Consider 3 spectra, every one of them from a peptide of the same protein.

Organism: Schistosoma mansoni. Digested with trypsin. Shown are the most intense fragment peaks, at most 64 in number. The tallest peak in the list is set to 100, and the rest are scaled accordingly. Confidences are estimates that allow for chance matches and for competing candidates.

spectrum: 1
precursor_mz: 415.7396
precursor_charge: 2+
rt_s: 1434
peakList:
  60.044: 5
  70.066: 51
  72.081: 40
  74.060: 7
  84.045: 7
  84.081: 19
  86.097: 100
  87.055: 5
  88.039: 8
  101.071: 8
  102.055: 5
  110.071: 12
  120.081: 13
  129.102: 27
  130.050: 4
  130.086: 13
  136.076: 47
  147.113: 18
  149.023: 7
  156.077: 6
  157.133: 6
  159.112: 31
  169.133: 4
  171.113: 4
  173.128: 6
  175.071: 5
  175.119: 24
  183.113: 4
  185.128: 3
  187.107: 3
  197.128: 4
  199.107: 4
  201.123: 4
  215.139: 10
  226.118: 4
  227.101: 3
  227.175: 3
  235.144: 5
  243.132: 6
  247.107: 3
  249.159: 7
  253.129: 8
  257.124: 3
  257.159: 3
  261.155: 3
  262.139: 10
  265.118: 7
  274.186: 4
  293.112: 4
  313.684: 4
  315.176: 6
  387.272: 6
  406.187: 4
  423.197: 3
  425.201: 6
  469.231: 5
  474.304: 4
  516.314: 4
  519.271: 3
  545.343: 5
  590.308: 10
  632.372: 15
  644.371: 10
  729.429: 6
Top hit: TPSASLVR
Conf.: 0.99
Fragment assignments: y1 = 175.12, y2 = 274.19, y3 = 387.27, y4 = 474.30, y5 = 545.34, y6 = 632.37, y7 = 729.43, b2 = 199.11, y2-NH3 = 257.16, a1 = 74.06, a2 = 171.11, internal SL-CO = 173.13, internal SL-H2O = 183.11, internal SL = 201.12, immonium S = 60.04, immonium P = 70.07, immonium V = 72.08, immonium L/I = 86.10

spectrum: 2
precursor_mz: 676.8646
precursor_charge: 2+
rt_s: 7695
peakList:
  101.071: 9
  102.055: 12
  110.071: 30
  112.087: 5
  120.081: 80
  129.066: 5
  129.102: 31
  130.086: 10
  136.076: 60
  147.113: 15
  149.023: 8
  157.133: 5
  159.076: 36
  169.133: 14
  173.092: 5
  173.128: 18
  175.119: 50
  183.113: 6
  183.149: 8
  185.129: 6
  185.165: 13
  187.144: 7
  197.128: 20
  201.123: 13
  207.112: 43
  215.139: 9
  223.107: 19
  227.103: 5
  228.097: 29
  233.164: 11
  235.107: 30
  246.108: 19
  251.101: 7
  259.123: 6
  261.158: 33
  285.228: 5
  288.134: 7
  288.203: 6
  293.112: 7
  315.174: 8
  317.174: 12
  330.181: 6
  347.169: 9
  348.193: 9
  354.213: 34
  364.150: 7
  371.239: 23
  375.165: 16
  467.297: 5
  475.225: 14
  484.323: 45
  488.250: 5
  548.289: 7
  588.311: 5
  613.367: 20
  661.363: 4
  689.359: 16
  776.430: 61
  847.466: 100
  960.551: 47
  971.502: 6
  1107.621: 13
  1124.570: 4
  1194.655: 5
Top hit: SASFLAYELPVR
Conf.: 0.99
Fragment assignments: y1 = 175.12, y3 = 371.24, y4 = 484.32, y5 = 613.37, y6 = 776.43, y7 = 847.47, y8 = 960.55, y9 = 1107.62, y10 = 1194.66, b2 = 159.08, b3 = 246.11, y3-NH3 = 354.21, y4-NH3 = 467.30, b3-H2O = 228.10, b4-H2O = 375.17, b5-H2O = 488.25, internal LA-CO = 157.13, internal PV-CO = 169.13, internal LA = 185.13, internal PV = 197.13, internal SF-CO = 207.11, internal FL-CO = 233.16, internal SF = 235.11, internal FL = 261.16, internal YE = 293.11, internal SFL-H2O = 330.18, internal SFL = 348.19, internal AYE = 364.15, immonium E = 102.06, immonium R-NH3 = 112.09, immonium F = 120.08, immonium Y = 136.08

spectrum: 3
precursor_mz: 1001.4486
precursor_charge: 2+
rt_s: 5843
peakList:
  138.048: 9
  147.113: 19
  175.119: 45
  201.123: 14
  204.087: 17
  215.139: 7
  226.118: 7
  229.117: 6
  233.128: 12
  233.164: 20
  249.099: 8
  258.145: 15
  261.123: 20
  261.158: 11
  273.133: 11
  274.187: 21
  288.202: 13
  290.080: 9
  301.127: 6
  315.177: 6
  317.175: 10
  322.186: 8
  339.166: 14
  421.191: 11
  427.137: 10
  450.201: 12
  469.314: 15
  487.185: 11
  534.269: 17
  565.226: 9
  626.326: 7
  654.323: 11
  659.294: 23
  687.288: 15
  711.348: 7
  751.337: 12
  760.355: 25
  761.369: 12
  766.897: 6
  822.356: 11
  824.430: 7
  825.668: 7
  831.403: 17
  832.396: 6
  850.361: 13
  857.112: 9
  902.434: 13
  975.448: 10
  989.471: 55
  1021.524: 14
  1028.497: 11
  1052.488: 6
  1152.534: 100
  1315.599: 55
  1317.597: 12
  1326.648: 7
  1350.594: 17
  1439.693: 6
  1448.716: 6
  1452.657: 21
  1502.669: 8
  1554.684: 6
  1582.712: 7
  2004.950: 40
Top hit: FLC[Carbamidomethyl]EHYYSAAPEMEVR
Conf.: 0.99
Fragment assignments: y1 = 175.12, y2 = 274.19, y4 = 534.27, y7 = 831.40, y8 = 902.43, y9 = 989.47, y10 = 1152.53, y11 = 1315.60, y12 = 1452.66, b2 = 261.16, b3 = 421.19, b5 = 687.29, b6 = 850.36, a2 = 233.16, a5 = 659.29, a6 = 822.36, internal EV-CO = 201.12, internal EV = 229.12, internal HY-CO = 273.13, internal C[Carbamidomethyl]E = 290.08, internal HY = 301.13, internal C[Carbamidomethyl]EH = 427.14, internal PEME = 487.19

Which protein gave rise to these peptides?
Protein-serine/threonine kinase (A0A3Q0KH84).

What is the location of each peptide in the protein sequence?
SASFLAYELPVR (46-57), TPSASLVR (75-82), FLCEHYYSAAPEMEVR (205-220).

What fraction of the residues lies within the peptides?
The covered part amounts to 36 of 412 residues (9%).